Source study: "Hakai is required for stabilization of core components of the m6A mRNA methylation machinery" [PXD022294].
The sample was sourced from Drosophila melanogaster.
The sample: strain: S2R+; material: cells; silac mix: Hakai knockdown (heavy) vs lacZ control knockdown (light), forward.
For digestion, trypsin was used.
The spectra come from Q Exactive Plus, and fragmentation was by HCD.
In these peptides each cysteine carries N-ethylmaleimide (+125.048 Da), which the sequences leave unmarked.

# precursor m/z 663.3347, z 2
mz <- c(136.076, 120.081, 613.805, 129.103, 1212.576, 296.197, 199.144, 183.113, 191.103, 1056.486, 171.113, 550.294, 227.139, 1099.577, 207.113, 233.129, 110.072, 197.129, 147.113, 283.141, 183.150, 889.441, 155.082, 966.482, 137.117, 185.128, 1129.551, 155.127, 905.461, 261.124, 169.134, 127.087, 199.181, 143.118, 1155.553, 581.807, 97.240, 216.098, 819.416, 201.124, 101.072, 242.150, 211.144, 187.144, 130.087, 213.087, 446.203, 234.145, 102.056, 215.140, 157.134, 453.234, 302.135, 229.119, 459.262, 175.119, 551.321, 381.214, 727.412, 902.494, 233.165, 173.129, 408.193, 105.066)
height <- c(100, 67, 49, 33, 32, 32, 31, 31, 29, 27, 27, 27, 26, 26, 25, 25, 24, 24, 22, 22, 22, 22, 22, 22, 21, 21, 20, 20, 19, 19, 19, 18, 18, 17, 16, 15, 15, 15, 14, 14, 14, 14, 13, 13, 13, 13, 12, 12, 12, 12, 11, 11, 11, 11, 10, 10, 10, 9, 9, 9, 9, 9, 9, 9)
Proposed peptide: VPYFLQM(+15.99)FEK(+8.01)
Match probability: 50%
Close rivals: none found
Peak labels: {"101.072": "imm Q", "102.056": "imm E", "120.081": "imm F", "136.076": "imm Y", "137.117": "y1-H2O", "155.127": "y1", "169.134": "a2", "197.129": "b2", "408.193": "int(PYF)", "581.807": "y9-CH4SO++", "613.805": "y9++", "819.416": "y6", "902.494": "y7-CH4SO", "966.482": "y7", "1129.551": "y8"}